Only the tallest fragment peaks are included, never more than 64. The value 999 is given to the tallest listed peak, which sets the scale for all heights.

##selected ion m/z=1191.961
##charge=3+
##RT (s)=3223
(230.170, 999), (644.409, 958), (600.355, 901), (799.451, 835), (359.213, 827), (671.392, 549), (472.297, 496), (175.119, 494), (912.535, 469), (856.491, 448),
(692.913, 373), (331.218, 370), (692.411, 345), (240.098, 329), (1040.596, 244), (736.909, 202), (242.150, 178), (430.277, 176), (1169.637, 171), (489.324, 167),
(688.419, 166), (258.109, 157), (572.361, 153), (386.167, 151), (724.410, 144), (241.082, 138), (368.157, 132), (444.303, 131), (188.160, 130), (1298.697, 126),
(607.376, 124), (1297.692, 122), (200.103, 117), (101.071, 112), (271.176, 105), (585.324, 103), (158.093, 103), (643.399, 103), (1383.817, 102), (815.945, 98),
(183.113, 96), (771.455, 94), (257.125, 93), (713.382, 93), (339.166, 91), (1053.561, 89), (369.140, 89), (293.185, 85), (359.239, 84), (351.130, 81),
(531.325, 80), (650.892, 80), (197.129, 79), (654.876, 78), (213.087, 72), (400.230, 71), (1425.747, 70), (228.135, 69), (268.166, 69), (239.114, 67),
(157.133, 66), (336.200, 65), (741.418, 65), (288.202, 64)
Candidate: (+229.16)-ELQAQLQEQQVQVEMDM(+15.99)SK(+229.16)PDLTAALR
Certainty: good, 90%
Competing matches: (+229.16)-ELQAQLQEQQVQVEM(+15.99)DMSK(+229.16)PDLTAALR (speculative, 10%)
Mods: a TMT 6/10/11-plex tag on the N-terminus, oxidation on M17 and a TMT 6/10/11-plex tag on K19
Formula: C146[13C]8H259N39[15N]2O51S2
Theoretical neutral mass: 3572.8584 Da
Bonds covered: 20 of 26
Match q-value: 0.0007
Protein's organism: Mus musculus
Annotated peaks, assuming the first: 101.071 immonium Q, 158.093 y1-NH3, 175.119 y1, 200.103 int(QA), 213.087 int(PD), 228.135 int(QV), 230.170 tag ion, 240.098 int(QE-H2O), 242.150 int(LQ), 257.125 int(QQ), 258.109 int(QE), 271.176 y2-NH3, 288.202 y2, 331.218 a1, 359.213 b1, 359.239 y3, 368.157 int(QEQ-H2O), 386.167 int(QEQ), 430.277 y4, 444.303 a2, 472.297 b2, 531.325 y5, 572.361 a3, 600.355 b3, 607.376 y9^2, 643.399 a4, 644.409 y6, 650.892 y10^2, 671.392 b4, 692.411 y11-CH4SO^2, 692.913 y11-CH4SO^2 iso1, 724.410 y11^2, 741.418 y7-H2O, 771.455 a5, 799.451 b5, 856.491 y8, 912.535 b6, 1040.596 b7, 1169.637 b8, 1297.692 b9, 1298.697 b9 iso1, 1383.817 y11-CH4SO, 1425.747 b10

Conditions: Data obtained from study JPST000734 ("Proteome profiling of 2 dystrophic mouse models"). The sample is from Mus musculus. Conditions of this sample: strain: C57BL/6 background; material: tibialis anterior muscle; health: mixed: healthy and Duchenne muscular dystrophy models; time: 16 weeks of age; multiplexed genotypes: wild type, mdx, mdx52 (3 mice each); fraction: IEF fraction 21. Peptides were produced with trypsin as the protease. Tandem mass spectra were obtained on Q Exactive by means of HCD fragmentation.